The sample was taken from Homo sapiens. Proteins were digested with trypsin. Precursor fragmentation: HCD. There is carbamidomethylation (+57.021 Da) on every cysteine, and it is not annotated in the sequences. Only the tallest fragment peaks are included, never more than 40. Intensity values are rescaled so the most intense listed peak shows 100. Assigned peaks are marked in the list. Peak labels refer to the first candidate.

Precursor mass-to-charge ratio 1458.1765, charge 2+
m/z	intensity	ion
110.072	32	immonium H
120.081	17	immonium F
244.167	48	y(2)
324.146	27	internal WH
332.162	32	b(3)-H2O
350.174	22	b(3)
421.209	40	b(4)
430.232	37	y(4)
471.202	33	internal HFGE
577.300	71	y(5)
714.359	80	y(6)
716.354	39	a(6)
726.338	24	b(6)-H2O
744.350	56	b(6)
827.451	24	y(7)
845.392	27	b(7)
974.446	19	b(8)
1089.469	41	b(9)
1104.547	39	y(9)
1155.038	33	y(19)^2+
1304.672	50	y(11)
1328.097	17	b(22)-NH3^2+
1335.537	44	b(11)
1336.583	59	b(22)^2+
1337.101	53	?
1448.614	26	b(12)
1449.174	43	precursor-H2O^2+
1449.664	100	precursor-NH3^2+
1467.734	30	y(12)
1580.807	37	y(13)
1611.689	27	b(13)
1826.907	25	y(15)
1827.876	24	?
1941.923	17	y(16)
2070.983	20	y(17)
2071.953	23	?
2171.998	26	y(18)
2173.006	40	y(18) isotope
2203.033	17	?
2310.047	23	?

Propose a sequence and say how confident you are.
{"TTFAWHTEDMDLYSINYLHFGEPK": 0.99}

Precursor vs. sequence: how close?
The calculated m/z equals 1458.1709; accordingly, the error equals +3.8 ppm.

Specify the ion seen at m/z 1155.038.
Identity of m/z 1155.038: y(19)^2+ - the last 19 residues (HTEDMDLYSINYLHFGEPK), charge 2+.